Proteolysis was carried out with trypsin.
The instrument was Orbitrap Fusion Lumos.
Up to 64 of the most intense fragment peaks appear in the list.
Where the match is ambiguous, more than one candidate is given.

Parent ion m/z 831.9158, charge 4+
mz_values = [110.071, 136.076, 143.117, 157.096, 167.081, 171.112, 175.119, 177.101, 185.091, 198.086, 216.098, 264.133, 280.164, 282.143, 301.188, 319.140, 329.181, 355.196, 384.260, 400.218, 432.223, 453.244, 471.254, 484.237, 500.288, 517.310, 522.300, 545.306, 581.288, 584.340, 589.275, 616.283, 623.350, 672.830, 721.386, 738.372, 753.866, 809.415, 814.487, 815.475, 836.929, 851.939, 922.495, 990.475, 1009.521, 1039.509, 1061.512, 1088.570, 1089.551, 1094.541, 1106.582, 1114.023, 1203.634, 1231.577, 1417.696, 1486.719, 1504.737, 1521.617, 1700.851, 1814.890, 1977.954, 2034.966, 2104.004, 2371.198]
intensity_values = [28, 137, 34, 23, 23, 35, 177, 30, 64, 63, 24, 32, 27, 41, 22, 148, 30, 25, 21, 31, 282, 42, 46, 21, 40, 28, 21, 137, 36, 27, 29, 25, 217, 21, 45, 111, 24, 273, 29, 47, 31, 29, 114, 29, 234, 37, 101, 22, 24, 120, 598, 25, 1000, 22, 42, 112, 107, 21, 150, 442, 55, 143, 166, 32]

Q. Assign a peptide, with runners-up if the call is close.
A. GSALAALHC(cam)GRPPESPVNYGSPPSIADTLFSR
Estimated confidence: 99%

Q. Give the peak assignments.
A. 110.071 is imm. H | 136.076 is imm. Y | 157.096 is internal SP-CO | 167.081 is internal SP-H2O | 175.119 is y(1) | 185.091 is internal SP | 198.086 is b(3)-H2O | 216.098 is b(3) | 264.133 is internal SPP-H2O | 282.143 is internal SPP | 301.188 is a(4) | 329.181 is b(4) | 400.218 is b(5) | 453.244 is b(6)-H2O | 471.254 is b(6) | 484.237 is internal PSIAD | 522.300 is y(4) | 581.288 is internal PPSIAD | 584.340 is b(7) | 623.350 is y(5) | 738.372 is y(6) | 809.415 is y(7) | 922.495 is y(8) | 1009.521 is y(9) | 1061.512 is b(21)²⁺ | 1088.570 is y(10)-H2O | 1089.551 is y(10)-NH3 | 1094.541 is b(11) | 1106.582 is y(10) | 1203.634 is y(11) | 1417.696 is b(14) | 1486.719 is b(15)-H2O | 1504.737 is b(15) | 1700.851 is b(17) | 1814.890 is b(18) | 1977.954 is b(19) | 2034.966 is b(20) | 2104.004 is b(21)-H2O

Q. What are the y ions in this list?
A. y1, y4, y5, y6, y7, y8, y9, y10 and y11.

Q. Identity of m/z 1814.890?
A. That's b(18) at m/z 1814.890, in other words the first 18 residues (GSALAALHCGRPPESPVN), charge 1+.

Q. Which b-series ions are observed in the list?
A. b3, b4, b5, b6, b7, b11, b14, b15, b17, b18, b19, b20 and b21.